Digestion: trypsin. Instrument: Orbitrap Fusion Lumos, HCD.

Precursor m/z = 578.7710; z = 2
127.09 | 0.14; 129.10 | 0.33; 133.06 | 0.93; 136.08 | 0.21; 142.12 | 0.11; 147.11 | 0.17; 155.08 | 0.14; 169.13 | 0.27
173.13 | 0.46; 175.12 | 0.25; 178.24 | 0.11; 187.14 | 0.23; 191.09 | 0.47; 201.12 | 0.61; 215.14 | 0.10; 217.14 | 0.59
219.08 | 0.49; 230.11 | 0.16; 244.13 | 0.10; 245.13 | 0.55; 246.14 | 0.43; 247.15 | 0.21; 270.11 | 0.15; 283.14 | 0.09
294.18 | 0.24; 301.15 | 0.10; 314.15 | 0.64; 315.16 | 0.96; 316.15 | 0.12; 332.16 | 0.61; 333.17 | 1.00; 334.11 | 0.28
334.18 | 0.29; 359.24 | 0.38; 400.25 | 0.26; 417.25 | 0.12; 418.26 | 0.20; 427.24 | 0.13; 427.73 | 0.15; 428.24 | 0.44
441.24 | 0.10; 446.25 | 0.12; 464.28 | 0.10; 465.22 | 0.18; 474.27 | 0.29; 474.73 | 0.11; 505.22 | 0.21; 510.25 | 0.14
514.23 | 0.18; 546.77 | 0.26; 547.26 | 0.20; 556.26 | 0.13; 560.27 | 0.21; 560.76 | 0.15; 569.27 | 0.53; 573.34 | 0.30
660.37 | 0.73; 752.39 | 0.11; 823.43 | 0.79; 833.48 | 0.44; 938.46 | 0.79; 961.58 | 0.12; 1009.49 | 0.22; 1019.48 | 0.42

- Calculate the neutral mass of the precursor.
  1155.527 Da, found by subtracting 1.00728 from the m/z and multiplying the difference by 2.

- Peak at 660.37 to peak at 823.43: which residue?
  Difference 163.06, in line with tyrosine (Y) (residue mass 163.06).

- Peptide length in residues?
  Residues: 10.

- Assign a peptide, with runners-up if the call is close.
  M(ox)ADYSVDIAR
Estimated confidence: firm

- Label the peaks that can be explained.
  175.12: y1; 359.24: y3; 474.27: y4; 573.34: y5; 660.37: y6; 823.43: y7; 938.46: y8; 1009.49: y9; 219.08: b2; 334.11: b3; 155.08: b2-64; 270.11: b3-64; 191.09: a2; 546.77: prec-64^2; 136.08: imm. Y